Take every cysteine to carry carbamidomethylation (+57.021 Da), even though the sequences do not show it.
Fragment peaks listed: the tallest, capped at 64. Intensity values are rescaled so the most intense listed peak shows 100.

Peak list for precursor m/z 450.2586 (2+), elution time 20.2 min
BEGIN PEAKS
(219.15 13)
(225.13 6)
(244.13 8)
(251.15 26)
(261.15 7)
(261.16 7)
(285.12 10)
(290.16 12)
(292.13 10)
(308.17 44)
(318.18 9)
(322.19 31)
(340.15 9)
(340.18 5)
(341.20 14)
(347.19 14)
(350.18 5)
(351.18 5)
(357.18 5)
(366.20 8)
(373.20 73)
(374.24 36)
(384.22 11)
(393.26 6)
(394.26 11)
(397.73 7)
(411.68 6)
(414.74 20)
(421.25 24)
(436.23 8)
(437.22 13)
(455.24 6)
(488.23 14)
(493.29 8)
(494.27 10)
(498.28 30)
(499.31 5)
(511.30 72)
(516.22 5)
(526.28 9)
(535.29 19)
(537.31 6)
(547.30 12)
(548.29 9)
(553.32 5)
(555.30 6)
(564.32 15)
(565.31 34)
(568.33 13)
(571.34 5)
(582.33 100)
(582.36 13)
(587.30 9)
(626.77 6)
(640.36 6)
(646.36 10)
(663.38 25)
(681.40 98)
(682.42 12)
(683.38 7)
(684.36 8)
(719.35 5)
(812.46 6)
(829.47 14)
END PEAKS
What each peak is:
| m/z | ion |
|---|---|
| 261.16 | y2 |
| 374.24 | y3 |
| 511.30 | y4 |
| 582.33 | y5 |
| 681.40 | y6 |
| 341.20 | y6^2+ |
| 414.74 | y7^2+ |
| 318.18 | b3 |
| 526.28 | b5 |
| 244.13 | y2-17 |
| 493.29 | y4-18 |
| 494.27 | y4-17 |
| 565.31 | y5-17 |
| 498.28 | a5 |
| 308.17 | internal-VAH |
| 322.19 | internal-AHL |
| 421.25 | internal-VAHL |
| 436.23 | internal-AHLN |
| 455.24 | internal-FVAH |
Top hit: AFVAHLNK
Probability: 0.99
Calculated monoisotopic mass: 898.5025 Da
Mass error: +0.2 ppm
From protein: DUF2336 domain-containing protein (CCNA_02408, A0A0H3CC06)
Species: Caulobacter vibrioides
Stretches of unproven order: N7-K8

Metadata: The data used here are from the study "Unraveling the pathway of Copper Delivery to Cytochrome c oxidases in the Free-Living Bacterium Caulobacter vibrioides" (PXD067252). In terms of species, the sample is from Caulobacter vibrioides NA1000. Recorded for this sample: strain: NA1000; material: whole cells. Enzyme used for proteolysis: trypsin. Run on timsTOF Pro.